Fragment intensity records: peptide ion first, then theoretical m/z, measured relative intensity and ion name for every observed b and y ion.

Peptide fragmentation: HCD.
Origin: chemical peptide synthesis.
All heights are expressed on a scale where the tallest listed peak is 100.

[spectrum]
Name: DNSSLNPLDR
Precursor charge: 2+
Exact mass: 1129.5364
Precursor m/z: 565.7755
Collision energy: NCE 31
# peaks
175.119: 18 = y1
230.077: 45 = b2
290.146: 7 = y2
317.109: 11 = b3
403.230: 1 = y3
404.141: 1 = b4
500.283: 100 = y4
614.326: 81 = y5
727.410: 49 = y6
814.442: 51 = y7
901.474: 61 = y8

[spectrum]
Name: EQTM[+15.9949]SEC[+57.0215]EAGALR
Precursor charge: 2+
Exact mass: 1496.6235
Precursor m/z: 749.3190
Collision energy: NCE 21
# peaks
175.119: 35 = y1
258.108: 27 = b2
288.203: 40 = y2
359.156: 7 = b3
359.240: 18 = y3
416.262: 61 = y4
487.299: 38 = y5
506.192: 7 = b4
570.245: 24 = y10²⁺
593.224: 3 = b5
616.341: 26 = y6
620.768: 100 = y11²⁺
684.798: 4 = y12²⁺
776.372: 69 = y7
882.297: 2 = b7
905.415: 33 = y8
992.447: 85 = y9
1011.339: 3 = b8
1082.376: 7 = b9
1139.482: 22 = y10
1210.435: 5 = b11
1240.530: 44 = y11
1323.519: 4 = b12

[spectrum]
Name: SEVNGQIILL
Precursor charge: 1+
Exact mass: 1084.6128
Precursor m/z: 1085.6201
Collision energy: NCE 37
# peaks
217.082: 100 = b2
316.150: 40 = b3
430.193: 15 = b4
487.215: 44 = b5
615.273: 16 = b6
728.357: 14 = b7

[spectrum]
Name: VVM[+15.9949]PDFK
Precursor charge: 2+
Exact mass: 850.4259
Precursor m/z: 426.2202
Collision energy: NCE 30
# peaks
147.113: 20 = y1
199.144: 49 = b2
294.181: 93 = y2
327.152: 6 = y5²⁺
346.180: 17 = b3
376.686: 8 = y6²⁺
409.208: 17 = y3
506.261: 100 = y4
653.296: 79 = y5
752.365: 30 = y6

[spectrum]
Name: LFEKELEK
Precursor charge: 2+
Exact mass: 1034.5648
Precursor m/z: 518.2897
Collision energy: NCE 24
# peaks
147.113: 3 = y1
261.160: 2 = b2
276.155: 1 = y2
388.213: 1 = y6²⁺
389.239: 1 = y3
390.202: 1 = b3
461.748: 3 = y7²⁺
518.282: 100 = y4
518.297: 100 = b4
646.377: 1 = y5
647.340: 1 = b5
775.420: 5 = y6
889.467: 1 = b7
922.488: 1 = y7

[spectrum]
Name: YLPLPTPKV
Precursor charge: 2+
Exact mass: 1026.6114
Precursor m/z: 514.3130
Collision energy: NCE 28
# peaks
118.086: 9 = y1
271.171: 2 = y5²⁺
277.155: 24 = b2
343.234: 14 = y3
376.239: 35 = y7²⁺
432.781: 3 = y8²⁺
444.282: 2 = y4
541.334: 61 = y5
654.419: 7 = y6
751.471: 100 = y7

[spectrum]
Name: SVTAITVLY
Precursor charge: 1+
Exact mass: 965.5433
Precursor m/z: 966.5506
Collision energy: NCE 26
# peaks
187.108: 5 = b2
288.155: 12 = b3
295.165: 25 = y2
359.193: 100 = b4
394.234: 3 = y3
472.277: 86 = b5
495.281: 15 = y4
573.324: 99 = b6
608.365: 12 = y5
672.393: 86 = b7
780.450: 4 = y7
785.477: 53 = b8

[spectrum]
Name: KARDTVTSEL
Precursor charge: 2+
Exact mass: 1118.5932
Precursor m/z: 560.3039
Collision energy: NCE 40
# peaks
132.102: 100 = y1
200.139: 3 = b2
261.145: 9 = y2
286.661: 12 = b5²⁺
336.195: 18 = b6²⁺
348.177: 6 = y3
356.240: 22 = b3
386.719: 22 = b7²⁺
430.235: 21 = b8²⁺
471.267: 37 = b4
494.757: 8 = b9²⁺
572.315: 50 = b5
671.383: 79 = b6
772.431: 42 = b7
859.463: 47 = b8
920.468: 3 = y8
988.506: 49 = b9
991.505: 12 = y9

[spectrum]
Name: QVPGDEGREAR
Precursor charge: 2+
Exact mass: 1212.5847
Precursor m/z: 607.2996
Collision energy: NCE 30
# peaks
175.119: 6 = y1
228.134: 7 = b2
246.156: 24 = y2
359.186: 27 = y6²⁺
493.736: 100 = y9²⁺
543.270: 5 = y10²⁺
717.364: 14 = y6
968.443: 18 = b9
986.465: 40 = y9

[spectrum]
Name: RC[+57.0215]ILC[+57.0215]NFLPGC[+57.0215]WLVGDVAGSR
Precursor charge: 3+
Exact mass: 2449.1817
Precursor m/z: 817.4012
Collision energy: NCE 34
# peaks
175.119: 12 = y1
262.151: 3 = y2
272.157: 4 = b4²⁺
317.139: 1 = b2
319.172: 11 = y3
352.173: 4 = b5²⁺
390.210: 15 = y4
409.194: 4 = b6²⁺
430.223: 13 = b3
482.728: 26 = b7²⁺
489.278: 62 = y5
539.270: 3 = b8²⁺
543.307: 27 = b4
604.305: 14 = y6
661.326: 100 = y7
687.335: 16 = y13²⁺
703.338: 16 = b5
743.877: 6 = y14²⁺
760.395: 85 = y8
817.381: 69 = b6
873.479: 48 = y9
964.449: 63 = b7
1059.558: 27 = y10
1077.533: 78 = b8
1219.589: 7 = y11
1231.607: 5 = b10
1276.610: 15 = y12
1373.663: 85 = y13
1391.638: 7 = b11
1486.747: 2 = y14
1577.717: 1 = b12

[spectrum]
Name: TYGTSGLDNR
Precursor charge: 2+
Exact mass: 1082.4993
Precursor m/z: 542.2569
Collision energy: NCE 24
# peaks
175.119: 3 = y1
265.118: 40 = b2
289.162: 9 = y2
322.140: 11 = b3
331.167: 1 = y6²⁺
404.189: 4 = y3
410.201: 2 = y8²⁺
423.187: 6 = b4
491.733: 9 = y9²⁺
517.273: 3 = y4
574.294: 14 = y5
661.326: 23 = y6
680.325: 1 = b7
762.374: 10 = y7
819.396: 100 = y8
982.459: 1 = y9